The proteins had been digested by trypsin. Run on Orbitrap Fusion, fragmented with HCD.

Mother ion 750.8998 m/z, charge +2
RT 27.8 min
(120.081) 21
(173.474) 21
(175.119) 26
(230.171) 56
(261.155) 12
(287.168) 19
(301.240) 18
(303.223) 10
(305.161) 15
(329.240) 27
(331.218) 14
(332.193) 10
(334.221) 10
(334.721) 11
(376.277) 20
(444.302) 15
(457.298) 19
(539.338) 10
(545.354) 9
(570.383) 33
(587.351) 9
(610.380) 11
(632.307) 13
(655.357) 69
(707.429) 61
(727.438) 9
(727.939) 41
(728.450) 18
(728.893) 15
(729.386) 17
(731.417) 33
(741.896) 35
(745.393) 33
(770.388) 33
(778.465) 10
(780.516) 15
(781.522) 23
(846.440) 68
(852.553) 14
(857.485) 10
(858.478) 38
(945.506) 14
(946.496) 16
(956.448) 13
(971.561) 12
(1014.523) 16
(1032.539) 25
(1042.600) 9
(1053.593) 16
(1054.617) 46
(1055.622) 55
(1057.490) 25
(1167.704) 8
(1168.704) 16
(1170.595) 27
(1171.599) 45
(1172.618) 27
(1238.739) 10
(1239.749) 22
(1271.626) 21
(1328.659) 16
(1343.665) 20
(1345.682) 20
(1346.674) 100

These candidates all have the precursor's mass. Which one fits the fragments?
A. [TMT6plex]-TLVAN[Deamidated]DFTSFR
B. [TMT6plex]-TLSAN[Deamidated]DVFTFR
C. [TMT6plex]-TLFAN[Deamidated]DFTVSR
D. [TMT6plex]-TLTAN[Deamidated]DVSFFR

D
Match counts for b and y ions: 5 for A, 5 for B, 5 for C and 12 for D.

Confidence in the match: very high
Ion assignments: 655.357 y5, 846.440 b6, 230.171 cleaved tag, 741.896 prec-18^2, 731.417 b5, 770.388 y6, 175.119 y1, 1057.490 y9, 1032.539 b8, 120.081 immonium F, 1014.523 b8-18, 305.161 y2-17, 444.302 b2, 331.218 b1, 945.506 b7, 956.448 y8, 303.223 a1, 545.354 b3